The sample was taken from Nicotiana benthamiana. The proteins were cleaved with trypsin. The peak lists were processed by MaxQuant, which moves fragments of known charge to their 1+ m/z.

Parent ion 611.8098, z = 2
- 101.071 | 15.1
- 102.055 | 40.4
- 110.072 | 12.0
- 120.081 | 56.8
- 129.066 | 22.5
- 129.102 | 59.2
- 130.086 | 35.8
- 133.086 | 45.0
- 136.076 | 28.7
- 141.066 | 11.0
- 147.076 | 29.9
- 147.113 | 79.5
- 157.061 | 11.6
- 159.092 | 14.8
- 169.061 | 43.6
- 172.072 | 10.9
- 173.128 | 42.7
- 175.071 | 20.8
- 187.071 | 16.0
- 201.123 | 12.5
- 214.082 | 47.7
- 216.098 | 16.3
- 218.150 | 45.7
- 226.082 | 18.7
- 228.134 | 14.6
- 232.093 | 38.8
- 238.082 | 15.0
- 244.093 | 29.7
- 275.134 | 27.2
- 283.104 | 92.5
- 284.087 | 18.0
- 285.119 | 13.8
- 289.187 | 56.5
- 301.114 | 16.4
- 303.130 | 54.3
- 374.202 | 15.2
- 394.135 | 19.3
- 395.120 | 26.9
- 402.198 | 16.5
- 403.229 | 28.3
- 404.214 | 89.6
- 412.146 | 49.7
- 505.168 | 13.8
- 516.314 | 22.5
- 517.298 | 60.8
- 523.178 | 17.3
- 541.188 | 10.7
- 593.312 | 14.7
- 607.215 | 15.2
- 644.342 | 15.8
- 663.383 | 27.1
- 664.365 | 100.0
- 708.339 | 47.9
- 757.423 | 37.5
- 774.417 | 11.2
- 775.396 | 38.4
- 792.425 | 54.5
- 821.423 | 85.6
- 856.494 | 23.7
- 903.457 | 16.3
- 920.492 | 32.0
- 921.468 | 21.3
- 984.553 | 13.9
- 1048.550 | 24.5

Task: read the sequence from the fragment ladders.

The uncharged mass of the precursor at m/z 611.8098 (2+) is 1221.605 Da.

y series, C-terminal end first, starting from the mass of water plus a proton (19.018):
y1 147.113: +128.095 = K
y(n) 593.312: +446.199 = a gap (residues unknown)
y(n) 708.339: +115.027 = D
y(n) 821.423: +113.084 = L/I
y(n) 920.492: +99.069 = V
y(n) 1048.550: +128.058 = tentatively Q, or A + G, order unknown
From the last y ion up to MH+: 174.06 = a mass that would fit S + S

b ladder as read from the N-terminus, with a proton (1.007) as the base:
b2 175.071: +174.064 = a mass that would fit S + S
b3 232.093: +57.022 = G
b4 303.130: +71.037 = A
b5 402.198: +99.068 = V

Putting the steps together: {174.064}GAVLD{446.199}K. This is not a full sequence. L = Leu or Ile.

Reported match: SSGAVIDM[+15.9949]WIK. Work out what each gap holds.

SS weighs 174.064, for the gap of 174.064.
M[+15.9949]WI weighs 446.199, for the gap of 446.199.
Peptide mass: 1221.606 Da (calculated).

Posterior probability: 98%
Peak annotations: y1-18 (129.102); y1-17 (130.086); a2 (147.076); y1 (147.113); b2-18 (157.061); imm W (159.092); b2 (175.071); b3-18 (214.082); int(SGA) (216.098); int(GAV) (228.134); b3 (232.093); a4 (275.134); b4-18 (285.119); b4 (303.130); a5 (374.202); b5 (402.198); y4 (593.312); y5-64 (644.342); y5 (708.339); y6-64 (757.423); y6 (821.423); y7-64 (856.494); y7-17 (903.457); y7 (920.492); y9-64 (984.553); y9 (1048.550)